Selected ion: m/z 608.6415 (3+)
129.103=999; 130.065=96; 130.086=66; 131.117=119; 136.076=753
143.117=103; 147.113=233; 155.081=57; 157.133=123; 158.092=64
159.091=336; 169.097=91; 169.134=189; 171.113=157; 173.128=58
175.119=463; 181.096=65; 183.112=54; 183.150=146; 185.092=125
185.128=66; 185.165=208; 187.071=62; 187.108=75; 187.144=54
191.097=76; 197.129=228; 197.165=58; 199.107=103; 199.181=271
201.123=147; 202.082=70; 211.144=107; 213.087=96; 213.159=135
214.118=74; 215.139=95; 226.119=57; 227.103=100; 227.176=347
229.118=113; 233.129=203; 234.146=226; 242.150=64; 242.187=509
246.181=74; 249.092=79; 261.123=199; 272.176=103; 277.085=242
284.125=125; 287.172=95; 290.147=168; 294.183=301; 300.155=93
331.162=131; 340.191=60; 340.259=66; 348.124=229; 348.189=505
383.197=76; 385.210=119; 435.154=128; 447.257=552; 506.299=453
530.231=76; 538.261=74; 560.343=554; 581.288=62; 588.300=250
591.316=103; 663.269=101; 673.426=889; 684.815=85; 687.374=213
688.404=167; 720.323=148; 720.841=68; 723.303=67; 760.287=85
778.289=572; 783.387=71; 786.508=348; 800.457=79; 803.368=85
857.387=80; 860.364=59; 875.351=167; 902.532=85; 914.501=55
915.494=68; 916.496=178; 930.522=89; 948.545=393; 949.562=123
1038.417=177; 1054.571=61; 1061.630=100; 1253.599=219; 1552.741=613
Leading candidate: M[Oxidation]EASLDDPYILIVNSK
Assignment confidence: 99%
Monoisotopic mass: 1822.9023 Da; Precursor error: +0.2 ppm; Backbone bonds with an ion: 13 of 15; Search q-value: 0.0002; Species: Streptomyces rimosus; Residues whose order the peaks leave open: M1-E2, L5-D6
Marked peaks: y1-H2O 129.103, y1-NH3 130.086, Y immonium 136.076, y1 147.113, b2-CH4SO 213.087, y2 234.146, a2 249.092, b2 277.085, b3-CH4SO 284.125, y3-NH3 331.162, ILI internal 340.259, b3 348.124, y3 348.189, b4 435.154, y4 447.257, b5-H2O 530.231, y5 560.343, b6 663.269, y6 673.426, b7-H2O 760.287, b7 778.289, y7 786.508, b8 875.351, y8 949.562, b9 1038.417

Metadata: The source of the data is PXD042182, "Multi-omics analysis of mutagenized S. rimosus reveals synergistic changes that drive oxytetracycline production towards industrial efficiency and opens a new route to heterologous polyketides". Origin (species): Streptomyces rimosus subsp. rimosus. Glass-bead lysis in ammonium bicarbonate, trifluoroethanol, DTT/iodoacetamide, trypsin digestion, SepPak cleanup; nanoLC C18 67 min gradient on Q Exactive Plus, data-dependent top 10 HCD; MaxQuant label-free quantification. Sample conditions: material: cells. Peptides were generated by digestion with trypsin. Peaks come from MaxQuant's processed lists, in which most multiply charged fragments are given as 1+.